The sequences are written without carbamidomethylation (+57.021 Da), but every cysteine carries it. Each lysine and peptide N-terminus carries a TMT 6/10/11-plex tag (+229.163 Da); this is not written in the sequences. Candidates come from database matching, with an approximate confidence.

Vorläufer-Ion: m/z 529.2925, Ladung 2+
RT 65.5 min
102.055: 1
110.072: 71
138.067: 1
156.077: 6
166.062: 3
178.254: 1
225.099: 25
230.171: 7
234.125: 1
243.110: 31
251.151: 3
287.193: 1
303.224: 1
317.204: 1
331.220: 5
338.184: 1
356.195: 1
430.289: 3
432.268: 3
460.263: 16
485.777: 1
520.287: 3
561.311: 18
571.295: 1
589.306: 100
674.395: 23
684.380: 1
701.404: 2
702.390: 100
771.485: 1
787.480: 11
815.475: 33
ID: TEELIHS (0.98)
Precursor mass error: +4.7 ppm | Matched intensity: 95% | Cleavages seen: 5 of 6 | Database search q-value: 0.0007 | Protein match: 1-deoxy-D-xylulose 5-phosphate reductoisomerase (dxr, B8FR31) | Location: 375-381 | Taxon: Desulfitobacterium hafniense | Precursor neutral mass: 1056.570 Da | Order not shown by the fragments: H6-S7
Assignments:
243.110: y2
356.195: y3
331.220: b1
460.263: b2
589.306: b3
702.390: b4
815.475: b5
225.099: y2-18
338.184: y3-18
571.295: b3-18
684.380: b4-18
303.224: a1
432.268: a2
561.311: a3
674.395: a4
787.480: a5
520.287: parent-18(2+)
251.151: int IH
102.055: E immonium
110.072: H immonium
230.171: intact tag

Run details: In terms of species, the sample is from Desulfitobacterium hafniense DCB-2. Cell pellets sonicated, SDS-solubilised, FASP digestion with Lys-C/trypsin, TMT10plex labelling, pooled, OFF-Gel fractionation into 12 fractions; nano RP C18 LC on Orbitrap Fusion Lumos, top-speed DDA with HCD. Peptides were produced with trypsin as the protease. The peptide ions were fragmented by HCD; the mass spectrometer was Orbitrap Fusion Lumos.